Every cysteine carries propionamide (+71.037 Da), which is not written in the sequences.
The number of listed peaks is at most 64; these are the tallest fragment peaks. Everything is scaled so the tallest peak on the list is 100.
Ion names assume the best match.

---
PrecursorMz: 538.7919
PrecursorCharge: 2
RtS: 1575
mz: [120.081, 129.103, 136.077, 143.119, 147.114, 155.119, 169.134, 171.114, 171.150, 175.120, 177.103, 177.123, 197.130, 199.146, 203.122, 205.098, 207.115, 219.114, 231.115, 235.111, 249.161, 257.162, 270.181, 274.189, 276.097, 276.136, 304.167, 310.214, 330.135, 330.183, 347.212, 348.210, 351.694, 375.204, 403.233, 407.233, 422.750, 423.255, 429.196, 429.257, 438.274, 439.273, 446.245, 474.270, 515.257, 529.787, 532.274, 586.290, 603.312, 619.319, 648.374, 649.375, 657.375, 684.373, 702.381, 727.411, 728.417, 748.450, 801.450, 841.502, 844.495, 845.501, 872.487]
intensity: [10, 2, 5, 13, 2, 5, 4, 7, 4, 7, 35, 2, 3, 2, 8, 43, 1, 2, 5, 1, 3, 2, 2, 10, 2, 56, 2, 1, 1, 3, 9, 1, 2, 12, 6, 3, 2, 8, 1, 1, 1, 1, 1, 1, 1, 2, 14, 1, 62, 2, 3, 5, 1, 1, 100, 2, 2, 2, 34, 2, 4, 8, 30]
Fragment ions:
120.081 → imm(F)
143.119 → int. AV-CO
171.114 → int. AV
171.150 → int. VV-CO
175.120 → y1
177.103 → a2
199.146 → int. VV
205.098 → b2
219.114 → int. FA
257.162 → y2-NH3
270.181 → int. AVV
274.189 → y2
276.136 → b3
347.212 → a4
351.694 → y6²⁺
375.204 → b4
403.233 → y3
474.270 → b5
529.787 → prec-H2O²⁺
532.274 → y4
586.290 → y5-NH3
603.312 → y5
684.373 → y6-H2O
702.381 → y6
801.450 → y7
872.487 → y8
Candidate sequences:
- GFAVVAEEVR - almost certain, 99%
PTMs: none | Formula: C48H77N13O15 | Calculated monoisotopic mass: 1075.5662 Da | Explained intensity: 82% | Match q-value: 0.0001 | Neutral mass: 1075.569 Da | Residues whose order the peaks leave open: G1-F2

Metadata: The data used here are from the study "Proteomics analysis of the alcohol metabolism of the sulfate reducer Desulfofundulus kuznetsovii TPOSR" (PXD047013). This sample is of Desulfofundulus sp. TPOSR origin. Proteolysis was carried out with trypsin. Fragmentation by HCD; spectra measured on Orbitrap Exploris 480.